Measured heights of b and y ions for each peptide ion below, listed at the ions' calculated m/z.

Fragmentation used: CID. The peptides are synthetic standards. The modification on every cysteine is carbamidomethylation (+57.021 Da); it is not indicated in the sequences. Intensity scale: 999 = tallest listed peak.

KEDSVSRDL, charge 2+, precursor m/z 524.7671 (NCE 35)
247.1288 -> 22 y2;
258.1448 -> 71 b2;
280.1397 -> 6 b5++;
295.1689 -> 1 y5++;
323.6558 -> 16 b6++;
373.1718 -> 291 b3;
396.1983 -> 4 y7++;
401.7063 -> 149 b7++;
403.2299 -> 52 y3;
459.2198 -> 586 b8++;
460.2038 -> 352 b4;
490.2620 -> 316 y4;
559.2722 -> 72 b5;
589.3304 -> 152 y5;
646.3043 -> 22 b6;
676.3624 -> 644 y6;
791.3893 -> 845 y7;
802.4053 -> 7 b7;
917.4323 -> 3 b8;
920.4319 -> 999 y8

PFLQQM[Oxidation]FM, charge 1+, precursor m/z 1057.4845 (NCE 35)
297.1267 -> 19 y2;
358.2125 -> 93 b3;
444.1621 -> 42 y3;
486.2711 -> 402 b4;
572.2207 -> 191 y4;
614.3297 -> 607 b5;
700.2793 -> 143 y5;
761.3651 -> 552 b6;
813.3633 -> 286 y6;
908.4335 -> 999 b7;
960.4318 -> 45 y7

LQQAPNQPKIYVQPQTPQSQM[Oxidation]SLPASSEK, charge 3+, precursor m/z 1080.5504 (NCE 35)
363.1874 -> 8 y3;
370.2085 -> 10 b3;
441.2456 -> 32 b4;
450.2195 -> 36 y4;
483.2340 -> 3 y9++;
503.2774 -> 3 b9++;
521.2566 -> 12 y5;
590.7794 -> 1 y11++;
618.3093 -> 457 y6;
641.3511 -> 2 b11++;
652.3413 -> 4 b6;
690.8853 -> 20 b12++;
703.3350 -> 160 y13++;
731.3934 -> 40 y7;
753.8589 -> 79 y14++;
754.9146 -> 85 b13++;
780.3999 -> 41 b7;
803.4410 -> 12 b14++;
818.4254 -> 71 y8;
866.4146 -> 999 y16++;
867.4703 -> 156 b15++;
877.4526 -> 5 b8;
917.9941 -> 170 b16++;
930.4438 -> 95 y17++;
965.4608 -> 58 y9;
966.5205 -> 25 b17++;
979.9780 -> 24 y18++;
1005.5476 -> 18 b9;
1030.5498 -> 62 b18++;
1061.5096 -> 39 y19++;
1093.5194 -> 19 y10;
1118.6317 -> 44 b10;
1138.0951 -> 34 b20++;
1180.5514 -> 83 y11;
1211.6128 -> 48 b21++;
1230.6256 -> 92 y22++;
1255.1288 -> 39 b22++;
1281.6949 -> 37 b11;
1294.6549 -> 46 y23++;
1308.6100 -> 14 y12;
1311.6709 -> 497 b23++;
1351.6764 -> 13 y24++;
1360.1973 -> 9 b24++;
1380.7634 -> 114 b12;
1395.7158 -> 88 b25++;
1400.2028 -> 349 y25++;
1405.6627 -> 357 y13;
1435.7213 -> 101 y26++;
1439.2318 -> 47 b26++;
1482.7478 -> 19 b27++;
1499.7506 -> 60 y27++;
1506.7104 -> 73 y14;
1508.8220 -> 554 b13;
1547.2692 -> 23 b28++;
1563.7799 -> 2 y28++;
1634.7690 -> 9 y15;
1731.8218 -> 116 y16;
1733.9333 -> 41 b15;
1834.9810 -> 66 b16;
1859.8804 -> 6 y17

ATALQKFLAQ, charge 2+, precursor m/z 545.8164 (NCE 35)
173.0921 -> 29 b2;
218.1135 -> 412 y2;
244.1292 -> 83 b3;
331.1976 -> 83 y3;
357.2133 -> 242 b4;
367.7134 -> 39 y6++;
380.7213 -> 2 b7++;
424.2554 -> 110 y7++;
437.2633 -> 13 b8++;
459.7740 -> 323 y8++;
472.7818 -> 64 b9++;
478.2660 -> 165 y4;
485.2718 -> 228 b5;
510.2979 -> 56 y9++;
606.3610 -> 530 y5;
613.3668 -> 106 b6;
734.4196 -> 868 y6;
760.4352 -> 151 b7;
847.5036 -> 224 y7;
873.5193 -> 939 b8;
918.5407 -> 231 y8;
944.5564 -> 999 b9;
1019.5884 -> 1 y9

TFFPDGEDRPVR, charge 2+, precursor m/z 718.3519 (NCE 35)
249.1234 -> 70 b2;
274.1874 -> 5 y2;
371.2401 -> 257 y3;
386.2090 -> 4 y6++;
396.1918 -> 61 b3;
414.7198 -> 999 y7++;
472.2332 -> 14 y8++;
493.2445 -> 15 b4;
520.7596 -> 241 y9++;
527.3412 -> 559 y4;
533.2354 -> 1 b9++;
594.2938 -> 227 y10++;
608.2715 -> 48 b5;
631.2960 -> 5 b11++;
642.3682 -> 120 y5;
665.2930 -> 7 b6;
667.8280 -> 40 y11++;
771.4108 -> 4 y6;
794.3356 -> 39 b7;
828.4323 -> 247 y7;
909.3625 -> 143 b8;
943.4592 -> 12 y8;
1040.5120 -> 59 y9;
1065.4636 -> 107 b9;
1162.5164 -> 2 b10;
1187.5803 -> 8 y10;
1261.5848 -> 94 b11;
1334.6488 -> 1 y11

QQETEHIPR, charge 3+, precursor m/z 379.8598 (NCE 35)
175.1190 -> 20 y1;
193.1315 -> 3 y3++;
257.1244 -> 16 b2;
261.6610 -> 664 y4++;
272.1717 -> 276 y2;
326.1823 -> 232 y5++;
376.7061 -> 26 y6++;
377.1617 -> 5 b6++;
385.2558 -> 147 y3;
386.1670 -> 49 b3;
433.7038 -> 43 b7++;
441.2274 -> 999 y7++;
482.2302 -> 8 b8++;
487.2147 -> 16 b4;
505.2567 -> 33 y8++;
522.3147 -> 128 y4;
616.2573 -> 7 b5;
651.3573 -> 3 y5;
753.3162 -> 2 b6;
881.4476 -> 1 y7

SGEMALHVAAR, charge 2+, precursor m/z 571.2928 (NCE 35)
175.1190 -> 31 y1;
246.1561 -> 50 y2;
274.1034 -> 141 b3;
277.1639 -> 42 y5++;
317.1932 -> 198 y3;
333.7059 -> 27 y6++;
363.6656 -> 2 b7++;
369.2245 -> 71 y7++;
405.1439 -> 57 b4;
413.1998 -> 12 b8++;
416.2616 -> 306 y4;
434.7447 -> 317 y8++;
476.1810 -> 148 b5;
484.2369 -> 3 b10++;
499.2660 -> 122 y9++;
527.7767 -> 101 y10++;
553.3205 -> 999 y5;
589.2650 -> 62 b6;
666.4045 -> 546 y6;
726.3239 -> 193 b7;
737.4417 -> 445 y7;
825.3923 -> 189 b8;
868.4822 -> 145 y8;
896.4294 -> 80 b9;
967.4666 -> 61 b10;
997.5248 -> 12 y9;
1054.5463 -> 2 y10

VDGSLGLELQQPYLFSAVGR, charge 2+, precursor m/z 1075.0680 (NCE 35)
331.2088 -> 18 y3;
359.1561 -> 4 b4;
402.2459 -> 45 y4;
489.2780 -> 102 y5;
529.2617 -> 9 b6;
633.3355 -> 9 y11++;
636.3464 -> 186 y6;
642.3457 -> 13 b7;
749.4304 -> 69 y7;
754.3988 -> 14 y13++;
771.3883 -> 19 b8;
839.4516 -> 18 y15++;
884.4724 -> 38 b9;
912.4938 -> 29 y8;
1009.5466 -> 999 y9;
1012.5309 -> 167 b10;
1137.6051 -> 378 y10;
1140.5895 -> 314 b11;
1237.6423 -> 9 b12;
1265.6637 -> 12 y11;
1378.7478 -> 19 y12;
1400.7056 -> 40 b13;
1507.7904 -> 18 y13;
1513.7897 -> 46 b14;
1660.8582 -> 100 b15;
1677.8959 -> 7 y15;
1747.8901 -> 12 b16;
1818.9272 -> 18 b17;
1917.9956 -> 78 b18;
1975.0171 -> 20 b19

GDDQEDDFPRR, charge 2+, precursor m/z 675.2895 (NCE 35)
288.0826 -> 132 b3;
331.2201 -> 22 y2;
345.6877 -> 67 y5++;
403.2012 -> 53 y6++;
416.1412 -> 32 b4;
428.2728 -> 28 y3;
467.7225 -> 12 y7++;
531.7518 -> 376 y8++;
545.1838 -> 79 b5;
575.3412 -> 999 y4;
588.2336 -> 15 b10++;
589.2653 -> 709 y9++;
646.7787 -> 126 y10++;
660.2108 -> 138 b6;
690.3682 -> 108 y5;
775.2377 -> 309 b7;
805.3951 -> 29 y6;
922.3061 -> 20 b8;
934.4377 -> 9 y7;
1019.3589 -> 9 b9;
1062.4963 -> 3 y8;
1175.4600 -> 123 b10;
1177.5232 -> 7 y9;
1292.5502 -> 1 y10

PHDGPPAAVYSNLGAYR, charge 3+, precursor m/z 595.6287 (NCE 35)
175.1190 -> 18 y1;
204.0873 -> 5 b4++;
205.1133 -> 4 y3++;
233.6241 -> 8 y4++;
235.1190 -> 27 b2;
290.1661 -> 15 y5++;
301.1401 -> 23 b6++;
336.6586 -> 57 b7++;
338.1823 -> 129 y2;
347.1876 -> 15 y6++;
350.1459 -> 16 b3;
372.1772 -> 275 b8++;
390.7036 -> 46 y7++;
409.2194 -> 134 y3;
421.7114 -> 410 b9++;
466.2408 -> 927 y4;
472.2352 -> 288 y8++;
503.2431 -> 431 b10++;
504.2201 -> 75 b5;
546.7591 -> 271 b11++;
557.2880 -> 71 y10++;
579.3250 -> 317 y5;
601.2729 -> 5 b6;
603.7805 -> 91 b12++;
641.3329 -> 14 y12++;
660.3226 -> 999 b13++;
672.3100 -> 73 b7;
688.8333 -> 117 b14++;
689.8593 -> 52 y13++;
693.3679 -> 228 y6;
718.3701 -> 14 y14++;
724.3519 -> 101 b15++;
743.3471 -> 276 b8;
775.8835 -> 38 y15++;
780.3999 -> 410 y7;
805.8835 -> 89 b16++;
842.4155 -> 352 b9;
844.4130 -> 91 y16++;
943.4632 -> 306 y8;
1005.4789 -> 40 b10;
1042.5316 -> 32 y9;
1092.5109 -> 10 b11;
1113.5687 -> 6 y10;
1184.6058 -> 2 y11;
1206.5538 -> 3 b12;
1281.6586 -> 1 y12;
1447.6964 -> 1 b15

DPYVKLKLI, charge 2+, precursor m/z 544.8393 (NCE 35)
213.0870 -> 10 b2;
245.1860 -> 38 y2;
302.1605 -> 1 b5++;
307.7336 -> 1 y5++;
357.2678 -> 2 y6++;
373.2809 -> 25 y3;
376.1503 -> 47 b3;
422.7500 -> 8 b7++;
438.7995 -> 98 y7++;
475.2187 -> 35 b4;
479.2920 -> 123 b8++;
486.3650 -> 25 y4;
487.3259 -> 999 y8++;
603.3137 -> 5 b5;
614.4600 -> 63 y5;
713.5284 -> 54 y6;
716.3978 -> 21 b6;
844.4927 -> 37 b7;
876.5917 -> 20 y7;
957.5768 -> 10 b8;
973.6445 -> 1 y8

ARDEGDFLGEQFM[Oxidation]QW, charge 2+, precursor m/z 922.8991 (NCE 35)
333.1557 -> 68 y2;
343.1725 -> 66 b3;
396.1696 -> 2 b7++;
472.2150 -> 97 b4;
480.1911 -> 127 y3;
481.2223 -> 30 b9++;
529.2365 -> 34 b5;
627.2595 -> 131 y4;
644.2634 -> 277 b6;
683.3071 -> 40 b12++;
755.3181 -> 206 y5;
756.8248 -> 148 b13++;
791.3318 -> 341 b7;
820.8541 -> 860 b14++;
884.3607 -> 55 y6;
887.3805 -> 42 y14++;
904.4159 -> 999 b8;
941.3822 -> 239 y7;
961.4374 -> 182 b9;
1054.4662 -> 227 y8;
1090.4800 -> 602 b10;
1201.5347 -> 212 y9;
1218.5386 -> 437 b11;
1316.5616 -> 25 y10;
1365.6069 -> 345 b12;
1373.5830 -> 93 y11;
1502.6256 -> 40 y12;
1512.6423 -> 335 b13;
1617.6526 -> 93 y13;
1640.7009 -> 13 b14